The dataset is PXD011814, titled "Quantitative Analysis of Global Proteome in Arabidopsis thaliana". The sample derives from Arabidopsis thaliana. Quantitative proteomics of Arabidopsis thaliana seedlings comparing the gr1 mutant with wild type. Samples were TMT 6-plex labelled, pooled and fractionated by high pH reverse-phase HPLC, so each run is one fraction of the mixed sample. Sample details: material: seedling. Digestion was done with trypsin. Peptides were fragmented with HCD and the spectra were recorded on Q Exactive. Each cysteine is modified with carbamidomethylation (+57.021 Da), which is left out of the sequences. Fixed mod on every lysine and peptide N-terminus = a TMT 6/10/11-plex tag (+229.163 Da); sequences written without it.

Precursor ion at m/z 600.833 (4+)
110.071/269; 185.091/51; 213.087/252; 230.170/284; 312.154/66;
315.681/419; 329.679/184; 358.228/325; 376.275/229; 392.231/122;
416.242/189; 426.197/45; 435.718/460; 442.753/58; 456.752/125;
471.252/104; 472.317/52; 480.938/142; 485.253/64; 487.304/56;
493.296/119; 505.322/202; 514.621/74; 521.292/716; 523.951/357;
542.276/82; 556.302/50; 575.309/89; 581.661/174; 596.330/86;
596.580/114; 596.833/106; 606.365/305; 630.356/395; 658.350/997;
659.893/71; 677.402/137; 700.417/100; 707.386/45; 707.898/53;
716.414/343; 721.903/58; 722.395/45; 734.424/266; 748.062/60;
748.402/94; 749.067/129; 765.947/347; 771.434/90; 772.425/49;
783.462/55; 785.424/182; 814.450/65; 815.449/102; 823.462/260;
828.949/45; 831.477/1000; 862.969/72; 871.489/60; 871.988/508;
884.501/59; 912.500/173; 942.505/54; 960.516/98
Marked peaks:
imm. H 110.071
int. PD-CO 185.091
int. PD 213.087
whole tag 230.170
int. PDV 312.154
b3++ 329.679
b1 358.228
y1 376.275
y6++ 416.242
int. PDVN 426.197
b5++ 435.718
b8+++ 480.938
b6++ 485.253
y2-H2O 487.304
a2 493.296
y2 505.322
b2 521.292
b9+++ 523.951
b7++ 542.276
b10+++ 556.302
b11+++ 575.309
y12+++ 581.661
prec-H2O++++ 596.330
prec-NH3++++ 596.580
prec-NH3++++ M+1 596.833
y3 606.365
a3 630.356
b3 658.350
y4 677.402
int. VNKE 700.417
y9-NH3++ 707.898
y9++ 716.414
y5 734.424
y10++ 765.947
b9++ 785.424
y6-NH3 814.450
y11++ 823.462
y6 831.477
y12++ 871.988
int. PDVNKE 912.500
y7-H2O 942.505
y7 960.516
Best candidate: QYHPDVNKEPGATEK [0.99]
Modifications: only the fixed ones
Elemental formula: C98[13C]12H173N24[15N]3O32
Bonds covered: 14 of 14
Order not shown by the fragments: none